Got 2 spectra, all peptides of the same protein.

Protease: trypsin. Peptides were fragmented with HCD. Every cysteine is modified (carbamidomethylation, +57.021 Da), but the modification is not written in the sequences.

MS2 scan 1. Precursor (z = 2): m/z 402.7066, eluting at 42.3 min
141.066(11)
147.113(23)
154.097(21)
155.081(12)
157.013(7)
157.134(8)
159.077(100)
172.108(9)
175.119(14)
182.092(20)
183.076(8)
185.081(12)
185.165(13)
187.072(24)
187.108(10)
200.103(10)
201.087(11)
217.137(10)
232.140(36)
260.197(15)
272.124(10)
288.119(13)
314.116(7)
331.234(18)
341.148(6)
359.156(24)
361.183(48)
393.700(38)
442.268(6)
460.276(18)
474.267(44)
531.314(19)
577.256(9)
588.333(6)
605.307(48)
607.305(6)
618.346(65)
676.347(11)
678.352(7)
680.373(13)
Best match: DASAEALK [90%]
Marked peaks: 147.113 (y1+); 159.077 (a2+); 183.076 (int(AE-H2O)); 187.072 (b2+); 201.087 (int(AE)); 260.197 (y2+); 272.124 (int(AEA)); 288.119 (int(SAE)); 331.234 (y3+); 359.156 (int(ASAE)); 393.700 (precursor-H2O++); 442.268 (y4-H2O+); 460.276 (y4+); 531.314 (y5+); 618.346 (y6+)
Probably co-isolated: QAMIEGR, charge 2, m/z 402.71; its peaks: 175.119 (y1+); 200.103 (b2+); 232.140 (y2+); 361.183 (y3+); 474.267 (y4+); 605.307 (y5+); 676.347 (y6+)

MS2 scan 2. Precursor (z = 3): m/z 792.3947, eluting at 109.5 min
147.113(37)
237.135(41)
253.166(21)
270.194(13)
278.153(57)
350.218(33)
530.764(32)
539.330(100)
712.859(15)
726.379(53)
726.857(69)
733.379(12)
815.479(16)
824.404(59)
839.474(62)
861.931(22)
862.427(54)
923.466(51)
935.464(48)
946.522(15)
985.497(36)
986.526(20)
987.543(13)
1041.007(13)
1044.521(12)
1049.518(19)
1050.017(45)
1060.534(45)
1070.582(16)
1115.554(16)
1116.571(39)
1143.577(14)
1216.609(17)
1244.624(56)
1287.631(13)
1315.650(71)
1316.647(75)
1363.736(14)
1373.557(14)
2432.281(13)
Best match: LRPETEIFEEAHVGNFVEMK [99%]
Marked peaks: 147.113 (y1+); 237.135 (int(HV)); 253.166 (b2-NH3+); 270.194 (b2+); 278.153 (y2+); 350.218 (b3-NH3+); 530.764 (y9++); 726.379 (b6+); 726.857 (b12++); 824.404 (y7+); 839.474 (b7+); 861.931 (b15++); 923.466 (y8+); 935.464 (b16++); 986.526 (b8+); 1041.007 (b18-NH3++); 1049.518 (b18++); 1050.017 (b18++ isotope); 1060.534 (y9+); 1115.554 (b9+); 1244.624 (b10+); 1315.650 (b11+); 1316.647 (b11+ isotope)

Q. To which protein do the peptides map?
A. Bifunctional protein GlmU (glmU, Q6MHV9, Bdellovibrio bacteriovorus).

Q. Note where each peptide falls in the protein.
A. DASAEALK (153-160), LRPETEIFEEAHVGNFVEMK (327-346).

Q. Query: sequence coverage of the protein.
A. Out of 458 residues, 28; that is 6%.